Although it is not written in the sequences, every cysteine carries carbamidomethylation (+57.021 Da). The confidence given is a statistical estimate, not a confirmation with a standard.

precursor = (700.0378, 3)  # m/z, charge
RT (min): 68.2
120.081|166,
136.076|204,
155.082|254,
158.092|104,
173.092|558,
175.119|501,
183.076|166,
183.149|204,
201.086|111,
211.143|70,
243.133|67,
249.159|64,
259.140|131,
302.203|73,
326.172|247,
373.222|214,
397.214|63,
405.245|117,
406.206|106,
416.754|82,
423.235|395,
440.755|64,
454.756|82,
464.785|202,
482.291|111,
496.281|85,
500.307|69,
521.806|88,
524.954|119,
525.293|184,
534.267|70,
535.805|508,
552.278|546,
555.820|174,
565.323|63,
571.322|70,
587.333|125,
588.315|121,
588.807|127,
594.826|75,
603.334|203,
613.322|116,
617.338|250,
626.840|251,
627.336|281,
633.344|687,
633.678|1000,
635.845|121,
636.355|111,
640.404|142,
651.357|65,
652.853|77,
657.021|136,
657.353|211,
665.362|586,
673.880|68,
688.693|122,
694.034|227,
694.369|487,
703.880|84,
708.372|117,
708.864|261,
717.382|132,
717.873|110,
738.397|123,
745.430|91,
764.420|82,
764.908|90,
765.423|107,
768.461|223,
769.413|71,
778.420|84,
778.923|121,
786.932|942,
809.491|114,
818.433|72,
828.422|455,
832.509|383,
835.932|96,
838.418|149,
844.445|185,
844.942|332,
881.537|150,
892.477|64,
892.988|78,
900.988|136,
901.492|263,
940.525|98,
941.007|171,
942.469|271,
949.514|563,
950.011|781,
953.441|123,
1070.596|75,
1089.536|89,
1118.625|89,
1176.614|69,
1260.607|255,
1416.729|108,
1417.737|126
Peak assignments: 175.119 is y1 +R; 423.235 is y3 +FT; 552.278 is y4 +E; 665.362 is y5 +I; 828.422 is y6 +Y; 942.469 is y7 +N; 1089.536 is y8 +F; 1260.607 is y10 +GN; 1416.729 is y11 +K[Dimethyl]; 708.864 is y11^2; 786.932 is y12^2 +K[Dimethyl]; 844.445 is y13^2 +D; 900.988 is y14^2 +I; 949.514 is y15^2 +P; 633.344 is y15^3; 657.021 is y16^3 +A; 201.086 is b2 +EA; 635.845 is b11^2; 717.382 is b12^2 +Y; 158.092 is y1-NH3; 259.140 is y2-NH3; 406.206 is y3-NH3; 534.267 is y4-H2O; 778.420 is y12-NH3^2; 835.932 is y13-NH3^2; 892.477 is y14-NH3^2; 941.007 is y15-NH3^2; 183.076 is b2-H2O; 496.281 is b9-H2O^2; 626.840 is b11-H2O^2; 627.336 is b11-NH3^2; 708.372 is b12-H2O^2; 764.908 is b13-H2O^2; 173.092 is a2; 694.034 is parent-H2O^3; 694.369 is parent-NH3^3; 183.149 is internal PI-CO; 211.143 is internal PI; 243.133 is internal IE; 326.172 is internal PID; 120.081 is F immonium; 136.076 is Y immonium; 633.678 is y15^3 M+1; 657.353 is y16^3 M+1; 778.923 is y12-NH3^2 M+1; 844.942 is y13^2 M+1; 901.492 is y14^2 M+1; 950.011 is y15^2 M+1; 1417.737 is y11 M+1
Candidate: EAPIDK[Dimethyl]K[Dimethyl]GNFNYIEFTR
Certainty: 90%
Not ruled out: none
Molecular formula: C97H148N24O28; Mass error: +1.0 ppm; Matched intensity: 67%; Measured neutral mass: 2097.092 Da; Order taken from the database: G8-N9, F15-T16

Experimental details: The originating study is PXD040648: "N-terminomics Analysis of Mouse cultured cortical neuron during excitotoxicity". organism=Mus musculus. The sample: strain: C57BL/6; material: primary cortical neurons (embryonic, 7 days in vitro); medium: neurobasal medium with B27; extract: N-terminal peptide enrichment (TAILS); fraction: fraction 2. The digesting enzyme was trypsin. Recorded with HCD fragmentation (instrument: LTQ Orbitrap).